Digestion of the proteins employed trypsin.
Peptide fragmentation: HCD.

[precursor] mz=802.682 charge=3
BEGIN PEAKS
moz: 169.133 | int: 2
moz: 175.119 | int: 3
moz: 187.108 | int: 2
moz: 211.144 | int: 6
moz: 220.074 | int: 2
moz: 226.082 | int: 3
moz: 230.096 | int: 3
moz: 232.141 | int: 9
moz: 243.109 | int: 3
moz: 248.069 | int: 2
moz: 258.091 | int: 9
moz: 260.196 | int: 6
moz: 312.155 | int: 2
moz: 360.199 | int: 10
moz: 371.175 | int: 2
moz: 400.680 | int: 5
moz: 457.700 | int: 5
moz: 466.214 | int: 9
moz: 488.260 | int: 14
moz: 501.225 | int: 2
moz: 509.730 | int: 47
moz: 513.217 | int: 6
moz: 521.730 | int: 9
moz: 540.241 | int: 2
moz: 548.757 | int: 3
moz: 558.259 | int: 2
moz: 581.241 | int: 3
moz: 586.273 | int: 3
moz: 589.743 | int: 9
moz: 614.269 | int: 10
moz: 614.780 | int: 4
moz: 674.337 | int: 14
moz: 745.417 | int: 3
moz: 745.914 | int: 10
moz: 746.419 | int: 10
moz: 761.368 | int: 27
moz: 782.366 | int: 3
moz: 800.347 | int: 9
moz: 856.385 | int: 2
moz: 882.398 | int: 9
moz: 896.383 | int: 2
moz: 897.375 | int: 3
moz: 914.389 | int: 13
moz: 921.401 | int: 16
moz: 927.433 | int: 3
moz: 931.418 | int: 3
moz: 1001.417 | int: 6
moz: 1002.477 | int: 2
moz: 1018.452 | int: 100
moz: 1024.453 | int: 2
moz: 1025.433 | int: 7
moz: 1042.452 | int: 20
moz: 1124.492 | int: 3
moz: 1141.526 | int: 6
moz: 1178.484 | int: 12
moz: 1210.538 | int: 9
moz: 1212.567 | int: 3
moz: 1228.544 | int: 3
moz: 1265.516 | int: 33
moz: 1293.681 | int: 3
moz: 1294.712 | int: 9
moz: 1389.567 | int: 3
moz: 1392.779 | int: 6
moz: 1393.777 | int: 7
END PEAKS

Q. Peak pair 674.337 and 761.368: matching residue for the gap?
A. They sit 87.031 apart, and that matches serine (S) (residue mass 87.032).

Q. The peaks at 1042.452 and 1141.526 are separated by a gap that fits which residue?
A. The peaks are 99.074 apart, matching valine (V) with residue mass 99.068.

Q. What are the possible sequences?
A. WPSWGWNQVSC[+57.0215]PC[+57.0215]SWQQGR
Confidence: high

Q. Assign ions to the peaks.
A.
* 175.119 = y1
* 187.108 = int VS
* 220.074 = int SC[+57.0215]-CO
* 230.096 = int C[+57.0215]P-CO
* 232.141 = y2
* 243.109 = int NQ
* 248.069 = int SC[+57.0215]
* 258.091 = int C[+57.0215]P
* 360.199 = y3
* 371.175 = b3
* 488.260 = y4
* 509.730 = y8++
* 586.273 = a5
* 589.743 = y9++
* 614.269 = b5
* 674.337 = y5
* 761.368 = y6
* 800.347 = b6
* 896.383 = b7-H2O
* 897.375 = b7-NH3
* 914.389 = b7
* 921.401 = y7
* 1001.417 = y8-NH3
* 1018.452 = y8
* 1025.433 = b8-NH3
* 1042.452 = b8
* 1124.492 = b9-NH3
* 1141.526 = b9
* 1178.484 = y9
* 1210.538 = b10-H2O
* 1228.544 = b10
* 1265.516 = y10

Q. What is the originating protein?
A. Mucin-4 (MUC4, Q99102), residues 4571 to 4589.